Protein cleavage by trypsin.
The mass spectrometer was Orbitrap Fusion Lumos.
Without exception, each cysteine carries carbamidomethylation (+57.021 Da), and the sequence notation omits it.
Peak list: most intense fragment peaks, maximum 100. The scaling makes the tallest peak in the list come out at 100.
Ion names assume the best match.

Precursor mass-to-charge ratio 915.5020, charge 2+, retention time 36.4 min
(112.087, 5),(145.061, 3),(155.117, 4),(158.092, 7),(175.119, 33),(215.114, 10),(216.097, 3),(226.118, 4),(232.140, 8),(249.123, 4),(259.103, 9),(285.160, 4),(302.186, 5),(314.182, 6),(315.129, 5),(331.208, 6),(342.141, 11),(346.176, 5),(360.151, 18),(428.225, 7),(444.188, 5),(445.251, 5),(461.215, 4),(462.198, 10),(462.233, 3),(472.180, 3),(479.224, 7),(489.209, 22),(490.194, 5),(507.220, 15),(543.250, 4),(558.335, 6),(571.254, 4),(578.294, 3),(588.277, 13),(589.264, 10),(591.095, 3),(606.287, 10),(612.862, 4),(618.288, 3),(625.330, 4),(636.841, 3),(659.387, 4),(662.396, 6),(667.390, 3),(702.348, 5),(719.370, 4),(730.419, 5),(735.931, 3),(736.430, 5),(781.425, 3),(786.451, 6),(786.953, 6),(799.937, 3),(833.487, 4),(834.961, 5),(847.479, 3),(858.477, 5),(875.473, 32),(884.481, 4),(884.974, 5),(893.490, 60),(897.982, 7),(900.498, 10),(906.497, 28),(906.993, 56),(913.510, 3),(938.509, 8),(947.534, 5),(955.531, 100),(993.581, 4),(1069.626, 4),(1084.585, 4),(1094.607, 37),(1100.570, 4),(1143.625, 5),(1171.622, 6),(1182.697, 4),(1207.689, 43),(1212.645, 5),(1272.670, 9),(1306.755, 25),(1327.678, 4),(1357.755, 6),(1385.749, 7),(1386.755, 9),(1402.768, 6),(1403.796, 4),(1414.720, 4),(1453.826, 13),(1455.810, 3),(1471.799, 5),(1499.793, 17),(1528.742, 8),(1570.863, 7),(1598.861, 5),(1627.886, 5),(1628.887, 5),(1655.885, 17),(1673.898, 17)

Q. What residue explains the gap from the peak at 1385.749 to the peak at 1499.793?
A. The separation is 114.044, consistent with asparagine (N) at residue mass 114.043.

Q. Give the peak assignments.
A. y1 = 175.119, y2 = 232.140, y3 = 331.208, y4 = 445.251, y5 = 558.335, y6 = 659.387, y7 = 730.419, y8 = 858.477, y9 = 955.531, y11^2 = 612.862, y12^2 = 662.396, y13^2 = 735.931, y14^2 = 786.451, b2 = 145.061, b3 = 259.103, b4 = 360.151, b5 = 507.220, b6 = 606.287, b7 = 719.370, b8 = 875.473, b11 = 1171.622, b12 = 1272.670, b12^2 = 636.841, b13 = 1385.749, b14 = 1499.793, b15 = 1598.861, b15^2 = 799.937, b16 = 1655.885, y1-NH3 = 158.092, y2-NH3 = 215.114, y3-NH3 = 314.182, y4-NH3 = 428.225, y9-NH3 = 938.509, y10-NH3 = 1094.607, y11-NH3 = 1207.689, y12-NH3 = 1306.755, y13-NH3 = 1453.826, y15-NH3^2 = 834.961, b4-H2O = 342.141, b5-H2O = 489.209, b5-NH3 = 490.194, b6-H2O = 588.277, b6-NH3 = 589.264, b7-NH3 = 702.348, a5 = 479.224, a6 = 578.294, a8 = 847.479, a11 = 1143.625, a13 = 1357.755, a14 = 1471.799, a15 = 1570.863, a16 = 1627.886, precursor-H2O^2 = 906.497, precursor-NH3^2 = 906.993, internal NT = 216.097, internal PQ = 226.118, internal TF = 249.123, internal NTFV = 462.233, internal PQATLN = 625.330, imm(R-NH3) = 112.087, y13^2 iso1 = 736.430, y14^2 iso1 = 786.953, b13 iso1 = 1386.755, a16 iso1 = 1628.887

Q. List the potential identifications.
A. SGNTFVIRPQATLNVGR
Probability correct: 99%

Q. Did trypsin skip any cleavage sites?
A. No, none.

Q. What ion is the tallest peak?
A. The identity of the m/z 955.531 peak is y9: the last 9 residues (PQATLNVGR), charge 1+.

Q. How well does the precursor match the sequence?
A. The calculated m/z comes out at 915.5027, for an error of -0.7 ppm.